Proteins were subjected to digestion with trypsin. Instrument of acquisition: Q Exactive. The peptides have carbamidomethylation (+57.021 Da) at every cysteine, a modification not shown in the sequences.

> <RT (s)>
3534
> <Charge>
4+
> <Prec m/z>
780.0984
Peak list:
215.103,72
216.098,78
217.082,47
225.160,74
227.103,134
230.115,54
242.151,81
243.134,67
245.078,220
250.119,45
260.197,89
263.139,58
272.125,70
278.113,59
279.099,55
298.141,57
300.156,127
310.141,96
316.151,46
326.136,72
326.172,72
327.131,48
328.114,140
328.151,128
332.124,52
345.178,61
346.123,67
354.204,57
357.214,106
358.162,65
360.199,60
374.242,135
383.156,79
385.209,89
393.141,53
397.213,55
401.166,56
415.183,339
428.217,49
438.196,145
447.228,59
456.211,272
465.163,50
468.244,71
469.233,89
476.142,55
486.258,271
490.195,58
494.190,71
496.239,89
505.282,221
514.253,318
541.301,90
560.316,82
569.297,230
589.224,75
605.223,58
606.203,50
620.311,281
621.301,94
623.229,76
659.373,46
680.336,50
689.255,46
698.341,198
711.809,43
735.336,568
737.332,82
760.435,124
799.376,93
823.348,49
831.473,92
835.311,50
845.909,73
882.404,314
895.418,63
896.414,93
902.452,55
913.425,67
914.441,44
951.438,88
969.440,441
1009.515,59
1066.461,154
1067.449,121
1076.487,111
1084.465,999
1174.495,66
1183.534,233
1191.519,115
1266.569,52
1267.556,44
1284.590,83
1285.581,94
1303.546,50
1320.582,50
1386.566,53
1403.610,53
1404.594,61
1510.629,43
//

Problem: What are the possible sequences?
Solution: GLEDVPETQIETNYDETVDSFDDMNLK
Assignment confidence: 0.99

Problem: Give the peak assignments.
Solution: 215.103 [int. DV], 216.098 [int. TN], 217.082 [int. ED-CO], 227.103 [int. PE], 230.115 [int. TQ], 242.151 [int. QI], 243.134 [int. LE], 245.078 [int. ED], 250.119 [int. NY-CO], 260.197 [y2], 278.113 [int. NY], 279.099 [int. YD], 298.141 [int. TVD-H2O], 300.156 [b3], 310.141 [int. PET-H2O], 316.151 [int. TVD], 326.172 [int. VPE], 328.114 [int. DET-H2O], 328.151 [int. PET], 346.123 [int. DET], 357.214 [y3-NH3], 358.162 [int. LED], 374.242 [y3], 393.141 [int. NYD], 415.183 [b4], 456.211 [int. PETQ], 465.163 [int. DSFD], 486.258 [a5], 494.190 [int. TNYD], 496.239 [b5-H2O], 505.282 [y4], 514.253 [b5], 569.297 [int. PETQI], 620.311 [y5], 698.341 [int. PETQIE], 735.336 [y6], 882.404 [y7], 951.438 [b9-H2O], 1066.461 [y9-H2O], 1067.449 [y9-NH3], 1084.465 [y9], 1183.534 [y10], 1266.569 [y11-H2O], 1267.556 [y11-NH3], 1284.590 [y11], 1510.629 [y13-H2O]

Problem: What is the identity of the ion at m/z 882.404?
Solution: m/z 882.404: y7, the last 7 residues (FDDMNLK), charge 1+.

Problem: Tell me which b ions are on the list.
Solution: b3, b4 and b5.